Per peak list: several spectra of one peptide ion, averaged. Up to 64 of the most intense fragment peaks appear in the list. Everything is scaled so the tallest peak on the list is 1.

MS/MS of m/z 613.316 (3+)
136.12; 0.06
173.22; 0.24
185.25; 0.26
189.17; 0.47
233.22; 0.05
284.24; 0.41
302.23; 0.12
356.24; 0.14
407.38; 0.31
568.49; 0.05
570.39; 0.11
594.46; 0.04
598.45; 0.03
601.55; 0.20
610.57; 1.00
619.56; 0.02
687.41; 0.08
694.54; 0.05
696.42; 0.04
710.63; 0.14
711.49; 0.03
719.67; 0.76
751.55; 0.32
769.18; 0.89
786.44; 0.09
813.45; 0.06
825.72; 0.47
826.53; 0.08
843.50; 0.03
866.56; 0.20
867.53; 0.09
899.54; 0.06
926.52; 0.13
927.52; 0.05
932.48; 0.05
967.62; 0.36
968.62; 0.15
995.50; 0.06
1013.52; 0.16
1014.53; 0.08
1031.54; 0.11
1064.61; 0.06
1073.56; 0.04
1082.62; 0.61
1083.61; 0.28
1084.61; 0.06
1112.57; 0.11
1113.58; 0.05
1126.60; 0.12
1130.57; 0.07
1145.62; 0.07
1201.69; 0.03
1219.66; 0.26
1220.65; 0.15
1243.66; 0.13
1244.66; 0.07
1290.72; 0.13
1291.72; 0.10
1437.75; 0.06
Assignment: TSIVFAHDTDGTSVLFK
ID confidence: confident
Modifications: none
Formula: C83H128N20O27
Monoisotopic mass: 1836.9258 Da
Stretches of unproven order: T1-S2, T12-V14, L15-K17
Fragment matches: 610.57: y11++, 769.18: y14++, 719.67: y13++, 1082.62: y10, 825.72: y15++, 189.17: b2, 284.24: b3-H2O, 967.62: y9, 751.55: y7, 407.38: y3, 1083.61: y10 isotope, 1219.66: y11, 866.56: y8, 601.55: y11-H2O++ or b6-H2O, 968.62: y9 isotope, 1220.65: y11 isotope, 710.63: y13-H2O++, 1290.72: y12, 1126.60: b11-H2O, 302.23: b3, 1291.72: y12 isotope, 867.53: y8 isotope, 1064.61: y10-H2O, 1437.75: y13, 694.54: y6, 1201.69: y11-H2O, 619.56: b6

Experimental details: The sample was prepared from Zea mays. Spectra were acquired by HCD fragmentation. Expect fragment mass errors of up to 0.5 m/z.